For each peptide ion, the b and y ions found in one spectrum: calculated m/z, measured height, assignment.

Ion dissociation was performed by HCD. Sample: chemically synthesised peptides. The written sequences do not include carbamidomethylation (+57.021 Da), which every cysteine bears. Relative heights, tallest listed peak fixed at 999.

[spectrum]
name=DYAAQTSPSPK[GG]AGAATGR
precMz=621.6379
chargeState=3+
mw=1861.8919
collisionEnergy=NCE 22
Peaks
(232.140, 10)[y2] (279.098, 440)[b2] (333.188, 30)[y3] (350.135, 450)[b3]
(404.225, 50)[y4] (421.172, 200)[b4] (423.233, 20)[y8^2+] (471.759, 659)[y9^2+]
(475.262, 40)[y5] (515.275, 60)[y10^2+] (532.284, 240)[y6] (549.230, 90)[b5]
(563.802, 609)[y11^2+] (603.321, 180)[y7] (607.318, 450)[y12^2+] (630.796, 30)[b11^2+]
(650.278, 100)[b6] (657.842, 539)[y13^2+] (666.315, 40)[b12^2+] (721.871, 430)[y14^2+]
(737.310, 60)[b7] (757.390, 839)[y15^2+] (792.908, 999)[y16^2+] (845.459, 10)[y8]
(921.395, 80)[b9] (942.512, 60)[y9] (1029.544, 10)[y10] (1126.596, 110)[y11]
(1213.628, 20)[y12] (1314.676, 20)[y13]

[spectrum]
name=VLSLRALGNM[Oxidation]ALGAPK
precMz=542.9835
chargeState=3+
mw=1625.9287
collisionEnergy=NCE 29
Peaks
(213.160, 100)[b2] (244.166, 110)[y2] (372.224, 40)[y4] (485.308, 40)[y5]
(536.303, 30)[b10^2+] (556.345, 50)[y6] (607.837, 20)[y12^2+] (664.379, 40)[y13^2+]
(703.381, 10)[y7] (707.895, 999)[y14^2+] (753.498, 20)[b7] (764.437, 220)[y15^2+]
(810.520, 10)[b8] (874.445, 20)[y9] (924.562, 20)[b9]

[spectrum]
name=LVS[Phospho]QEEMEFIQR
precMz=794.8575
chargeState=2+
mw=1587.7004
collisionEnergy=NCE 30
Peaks
(175.119, 440)[y1] (213.160, 220)[b2] (303.178, 529)[y2] (416.262, 430)[y3]
(563.330, 639)[y4] (692.373, 629)[y5] (823.413, 849)[y6] (952.456, 999)[y7]
(1081.498, 829)[y8] (1209.557, 220)[y9] (1376.555, 380)[y10]

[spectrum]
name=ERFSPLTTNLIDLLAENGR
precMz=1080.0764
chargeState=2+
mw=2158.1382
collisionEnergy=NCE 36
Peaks
(175.119, 150)[y1] (232.140, 260)[y2] (286.151, 140)[b2] (346.183, 350)[y3]
(433.219, 30)[b3] (475.226, 80)[y4] (520.251, 90)[b4] (546.263, 110)[y5]
(580.309, 40)[b10^2+] (659.347, 90)[y6] (694.364, 30)[b12^2+] (730.388, 70)[b6]
(750.906, 20)[b13^2+] (772.431, 999)[y7] (820.454, 30)[y15^2+] (831.436, 40)[b7]
(887.458, 150)[y8] (932.484, 20)[b8] (1000.542, 150)[y9] (1015.555, 230)[y18^2+]
(1046.526, 110)[b9] (1113.626, 100)[y10] (1159.611, 90)[b10] (1227.669, 100)[y11]
(1272.695, 30)[b11] (1328.717, 100)[y12] (1387.722, 529)[b12] (1429.765, 90)[y13]
(1639.901, 100)[y15] (1874.002, 40)[y17]

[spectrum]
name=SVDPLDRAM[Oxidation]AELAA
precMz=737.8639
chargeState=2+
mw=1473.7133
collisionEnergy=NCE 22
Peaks
(161.092, 150)[y2] (187.108, 110)[b2] (274.176, 130)[y3] (302.135, 140)[b3]
(403.219, 40)[y4] (474.256, 30)[y5] (501.240, 10)[b9^2+] (512.271, 10)[b5]
(536.758, 50)[b10^2+] (587.300, 280)[y11^2+] (601.280, 589)[b11^2+] (621.291, 10)[y6]
(627.298, 30)[b6] (644.814, 100)[y12^2+] (657.822, 899)[b12^2+] (692.328, 10)[y7]
(693.340, 999)[b13^2+] (694.348, 20)[y13^2+] (783.400, 20)[b7] (848.429, 20)[y8]
(854.437, 30)[b8] (963.456, 20)[y9] (1001.472, 100)[b9] (1072.509, 70)[b10]
(1173.593, 100)[y11] (1201.552, 210)[b11] (1288.620, 70)[y12] (1314.636, 100)[b12]

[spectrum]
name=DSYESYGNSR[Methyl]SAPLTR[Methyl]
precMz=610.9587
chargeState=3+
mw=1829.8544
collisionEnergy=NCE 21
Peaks
(203.066, 80)[b2] (250.663, 20)[y4^2+] (366.130, 60)[b3] (458.272, 30)[y8^2+]
(495.172, 120)[b4] (500.319, 90)[y4] (515.294, 40)[y9^2+] (543.804, 310)[y10^2+]
(582.204, 40)[b5] (587.244, 20)[b10^2+] (625.336, 340)[y11^2+] (630.760, 10)[b11^2+]
(658.388, 30)[y6] (666.279, 40)[b12^2+] (668.852, 999)[y12^2+] (733.373, 759)[y13^2+]
(745.268, 10)[b6] (814.905, 320)[y14^2+]

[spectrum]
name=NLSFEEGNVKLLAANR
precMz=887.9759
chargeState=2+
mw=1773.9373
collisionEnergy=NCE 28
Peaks
(175.119, 200)[y1] (289.162, 310)[y2] (360.199, 599)[y3] (431.236, 999)[y4]
(544.320, 699)[y5] (657.404, 719)[y6] (774.412, 70)[y14^2+] (777.341, 120)[b7]
(830.954, 410)[y15^2+] (998.611, 410)[y9] (1118.548, 170)[b10] (1231.632, 170)[b11]
(1344.716, 130)[b12] (1415.753, 80)[b13]

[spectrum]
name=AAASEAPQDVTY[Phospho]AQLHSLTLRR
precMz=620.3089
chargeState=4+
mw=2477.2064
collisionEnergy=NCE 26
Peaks
(143.081, 160)[b2] (214.119, 50)[b3] (301.151, 20)[b4] (430.193, 30)[b5]
(501.230, 30)[b6] (513.599, 40)[y12^3+] (546.622, 20)[y13^3+] (562.338, 10)[y9^2+]
(597.857, 30)[y10^2+] (598.283, 20)[b7] (627.651, 30)[y15^3+] (660.002, 999)[y16^3+]
(683.681, 330)[y17^3+] (719.372, 50)[y11^2+] (726.695, 20)[y18^3+] (755.706, 70)[y19^3+]
(769.896, 190)[y12^2+] (779.385, 60)[y20^3+] (819.430, 70)[y13^2+] (841.369, 20)[b9]
(876.943, 170)[y14^2+] (940.973, 50)[y15^2+] (989.499, 330)[y16^2+] (1025.017, 60)[y17^2+]

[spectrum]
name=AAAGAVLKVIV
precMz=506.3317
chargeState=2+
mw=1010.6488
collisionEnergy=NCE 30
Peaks
(118.086, 340)[y1] (143.081, 679)[b2] (214.119, 190)[b3] (231.170, 240)[y2]
(271.140, 230)[b4] (330.239, 20)[y3] (335.747, 30)[y6^2+] (341.716, 140)[b8^2+]
(342.177, 210)[b5] (371.265, 20)[y7^2+] (391.250, 20)[b9^2+] (441.246, 180)[b6]
(458.334, 200)[y4] (554.330, 170)[b7] (571.418, 320)[y5] (670.486, 210)[y6]
(682.425, 220)[b8] (741.523, 80)[y7] (781.493, 999)[b9] (798.545, 180)[y8]
(869.582, 150)[y9] (894.577, 190)[b10]

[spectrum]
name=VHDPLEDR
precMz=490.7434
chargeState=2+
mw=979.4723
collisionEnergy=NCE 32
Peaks
(175.119, 110)[y1] (237.135, 400)[b2] (290.146, 90)[y2] (352.162, 200)[b3]
(419.188, 10)[y3] (441.209, 330)[y7^2+] (532.273, 20)[y4] (629.325, 999)[y5]
(744.352, 360)[y6] (881.411, 20)[y7]

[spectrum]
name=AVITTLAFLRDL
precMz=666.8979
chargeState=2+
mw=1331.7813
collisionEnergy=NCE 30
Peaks
(132.102, 20)[y1] (171.113, 519)[b2] (247.129, 70)[y2] (284.197, 280)[b3]
(385.245, 170)[b4] (403.230, 240)[y3] (424.255, 20)[y7^2+] (486.292, 80)[b5]
(516.314, 230)[y4] (599.376, 40)[b6] (663.382, 569)[y5] (670.413, 30)[b7]
(734.420, 999)[y6] (847.504, 529)[y7] (948.551, 529)[y8] (1049.599, 769)[y9]
(1086.667, 50)[b10] (1162.683, 300)[y10] (1201.694, 20)[b11]

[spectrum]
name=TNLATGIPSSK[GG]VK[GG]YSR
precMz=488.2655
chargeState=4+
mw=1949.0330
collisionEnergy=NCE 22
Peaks
(216.098, 40)[b2] (262.151, 10)[y2] (329.182, 30)[b3] (334.180, 10)[y4^2+]
(400.219, 10)[b4] (425.214, 40)[y3] (427.230, 809)[y9^3+] (548.299, 30)[y7^2+]
(558.288, 220)[b6] (591.815, 70)[y8^2+] (592.817, 10)[b11^2+] (640.341, 999)[y9^2+]
(667.352, 20)[y4] (671.372, 60)[b7]